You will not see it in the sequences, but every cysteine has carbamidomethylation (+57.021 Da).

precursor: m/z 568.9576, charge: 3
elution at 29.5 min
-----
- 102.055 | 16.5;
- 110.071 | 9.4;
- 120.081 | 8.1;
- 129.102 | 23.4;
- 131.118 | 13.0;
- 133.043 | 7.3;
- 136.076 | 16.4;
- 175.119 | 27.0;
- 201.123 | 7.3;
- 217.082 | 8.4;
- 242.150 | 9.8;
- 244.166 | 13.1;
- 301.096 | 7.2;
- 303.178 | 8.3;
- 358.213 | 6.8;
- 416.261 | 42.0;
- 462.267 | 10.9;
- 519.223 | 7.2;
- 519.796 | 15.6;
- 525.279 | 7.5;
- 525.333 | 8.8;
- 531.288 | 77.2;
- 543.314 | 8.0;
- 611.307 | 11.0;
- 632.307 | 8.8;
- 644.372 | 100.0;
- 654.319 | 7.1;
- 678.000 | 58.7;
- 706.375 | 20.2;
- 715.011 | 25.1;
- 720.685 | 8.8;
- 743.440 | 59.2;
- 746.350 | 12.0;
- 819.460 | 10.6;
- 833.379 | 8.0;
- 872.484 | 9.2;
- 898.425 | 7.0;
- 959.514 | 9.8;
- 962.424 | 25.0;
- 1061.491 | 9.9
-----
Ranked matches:
1) GKGM(+15.99)ELNSEVLDIQR - 0.99
Molecular formula: C70H121N21O26S
Error: -0.2 ppm
From protein: Nebulette (NEBL, O76041)
Protein positions: 422-436
Assigned peaks: 102.055: Imm-E | 175.119: y1 | 217.082: SE internal | 242.150: IQ internal | 303.178: y2 | 416.261: y3 | 519.223: b5 | 531.288: y4 | 632.307: b6 | 644.372: y5 | 743.440: y6 | 746.350: b7 | 833.379: b8 | 872.484: y7 | 898.425: b9-CH4SO | 959.514: y8 | 962.424: b9 | 1061.491: b10

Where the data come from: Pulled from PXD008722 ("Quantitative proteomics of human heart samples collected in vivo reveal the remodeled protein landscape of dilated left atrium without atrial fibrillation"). Organism(s): Homo sapiens. The sample: material: right atrium biopsy; clinical group: mitral valve regurgitation; fraction: 7. Digested with trypsin. Instrument used: Q Exactive. Fragmentation used: HCD.